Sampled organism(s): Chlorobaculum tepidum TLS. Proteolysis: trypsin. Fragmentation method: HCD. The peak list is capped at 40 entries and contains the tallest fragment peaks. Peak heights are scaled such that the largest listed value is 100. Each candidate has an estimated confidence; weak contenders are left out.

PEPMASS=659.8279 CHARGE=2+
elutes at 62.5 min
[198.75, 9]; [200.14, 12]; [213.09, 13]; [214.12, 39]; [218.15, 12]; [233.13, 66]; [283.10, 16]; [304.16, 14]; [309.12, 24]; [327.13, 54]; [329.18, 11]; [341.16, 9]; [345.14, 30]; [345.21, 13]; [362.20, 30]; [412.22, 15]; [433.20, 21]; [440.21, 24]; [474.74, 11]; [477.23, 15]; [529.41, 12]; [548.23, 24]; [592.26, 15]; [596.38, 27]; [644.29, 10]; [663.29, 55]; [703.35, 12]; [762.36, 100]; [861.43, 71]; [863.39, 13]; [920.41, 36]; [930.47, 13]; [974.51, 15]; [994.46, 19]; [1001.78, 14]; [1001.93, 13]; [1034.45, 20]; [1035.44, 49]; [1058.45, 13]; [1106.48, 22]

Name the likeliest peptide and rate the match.
ETNLVVADN(+0.98)SGAK (99%)

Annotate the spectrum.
[(200.14, "y2-H2O+"), (213.09, "b2-H2O+"), (218.15, "y2+"), (327.13, "b3-H2O+"), (329.18, "int TNL"), (345.14, "b3+"), (362.20, "y4+"), (440.21, "b4-H2O+"), (477.23, "y5+"), (592.26, "y6+"), (663.29, "y7+"), (762.36, "y8+"), (861.43, "y9+"), (974.51, "y10+")]

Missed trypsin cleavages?
Count: 0.

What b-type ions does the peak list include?
b3.

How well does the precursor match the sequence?
Computed m/z 659.8279, giving 0.0 ppm error.